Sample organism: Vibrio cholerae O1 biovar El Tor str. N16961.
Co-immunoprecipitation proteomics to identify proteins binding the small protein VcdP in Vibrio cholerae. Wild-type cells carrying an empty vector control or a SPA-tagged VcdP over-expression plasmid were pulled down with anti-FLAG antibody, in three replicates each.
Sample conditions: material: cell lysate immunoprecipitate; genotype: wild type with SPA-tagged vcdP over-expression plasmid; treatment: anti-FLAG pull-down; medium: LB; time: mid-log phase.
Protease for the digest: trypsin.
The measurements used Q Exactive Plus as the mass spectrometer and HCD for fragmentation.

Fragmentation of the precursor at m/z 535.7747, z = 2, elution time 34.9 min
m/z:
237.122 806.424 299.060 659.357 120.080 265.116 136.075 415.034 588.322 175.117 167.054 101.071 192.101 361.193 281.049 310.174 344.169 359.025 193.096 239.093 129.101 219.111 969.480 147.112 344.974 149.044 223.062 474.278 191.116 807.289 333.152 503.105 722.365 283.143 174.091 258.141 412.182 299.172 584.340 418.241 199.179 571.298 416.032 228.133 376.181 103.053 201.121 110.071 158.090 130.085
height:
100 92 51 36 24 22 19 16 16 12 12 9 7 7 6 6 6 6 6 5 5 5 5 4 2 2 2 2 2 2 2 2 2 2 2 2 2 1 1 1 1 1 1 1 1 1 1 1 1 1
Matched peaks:
120.080,imm F
136.075,imm Y
158.090,y1-NH3
175.117,y1
191.116,FA-CO internal
219.111,FA internal
228.133,NI internal
237.122,a2
265.116,b2
333.152,FAN internal
344.169,y2-NH3
361.193,y2
412.182,b3
474.278,y3
571.298,y4-NH3
588.322,y4
659.357,y5
806.424,y6
969.480,y7
Rank 1: TYFANIWR [confident]
Chemical formula: C52H71N13O12; Mass error: +0.3 ppm; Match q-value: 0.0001; From protein: L-serine dehydratase (VC_1300, Q9KSF6); Position in protein: 207-214; Measured neutral mass: 1069.535 Da